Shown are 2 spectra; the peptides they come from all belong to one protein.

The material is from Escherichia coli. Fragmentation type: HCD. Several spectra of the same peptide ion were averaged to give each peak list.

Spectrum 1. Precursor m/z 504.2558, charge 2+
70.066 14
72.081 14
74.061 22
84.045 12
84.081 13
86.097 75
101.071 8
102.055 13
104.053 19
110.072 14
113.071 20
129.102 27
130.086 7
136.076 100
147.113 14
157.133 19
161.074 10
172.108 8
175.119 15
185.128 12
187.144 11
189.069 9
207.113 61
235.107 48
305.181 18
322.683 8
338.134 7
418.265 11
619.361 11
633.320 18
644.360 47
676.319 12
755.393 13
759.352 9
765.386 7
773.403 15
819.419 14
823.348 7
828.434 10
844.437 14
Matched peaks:
y(1)	147.113
y(3)	305.181
y(4)	418.265
y(6)	644.360
y(6)^2	322.683
y(7)	773.403
y(8)	844.437
b(2)	235.107
y(1)-H2O	129.102
y(1)-NH3	130.086
y(7)-H2O	755.393
a(2)	207.113
Imm-P	70.066
Imm-E-H2O	84.045
Imm-K-NH3	84.081
Imm-L/I	86.097
Imm-E	102.055
Imm-Y	136.076
Ranked matches:
1. YAEPELSAK: 99%

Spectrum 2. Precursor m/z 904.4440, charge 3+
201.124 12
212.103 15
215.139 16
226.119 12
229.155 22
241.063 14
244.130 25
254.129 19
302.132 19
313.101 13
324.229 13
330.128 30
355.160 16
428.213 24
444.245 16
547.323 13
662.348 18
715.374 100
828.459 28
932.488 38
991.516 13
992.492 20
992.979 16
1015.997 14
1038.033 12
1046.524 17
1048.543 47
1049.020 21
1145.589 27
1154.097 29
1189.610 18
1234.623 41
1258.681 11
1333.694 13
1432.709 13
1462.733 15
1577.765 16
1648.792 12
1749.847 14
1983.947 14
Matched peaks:
y(6)	715.374
y(7)	828.459
y(8)	991.516
y(9)	1048.543
y(10)	1234.623
y(11)	1333.694
y(12)	1462.733
y(13)	1577.765
y(14)	1648.792
y(15)	1749.847
y(17)	1983.947
y(18)^2	1049.020
y(20)^2	1154.097
y(21)^2	1189.610
internal-LS	201.124
internal-PIL	324.229
Ranked matches:
1. WM(+15.99)APILSFTADEVWGYLPGEREK: 85%
2. W(+15.99)MAPILSFTADEVWGYLPGEREK: 10%
Too few site-determining ions to place the modification firmly.

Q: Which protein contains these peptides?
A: Isoleucine--tRNA ligase (ileS, P00956).

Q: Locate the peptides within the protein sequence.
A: WMAPILSFTADEVWGYLPGEREK (762-784), YAEPELSAK (843-851).

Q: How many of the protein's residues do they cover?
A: 3% coverage, from 32 of 938 residues.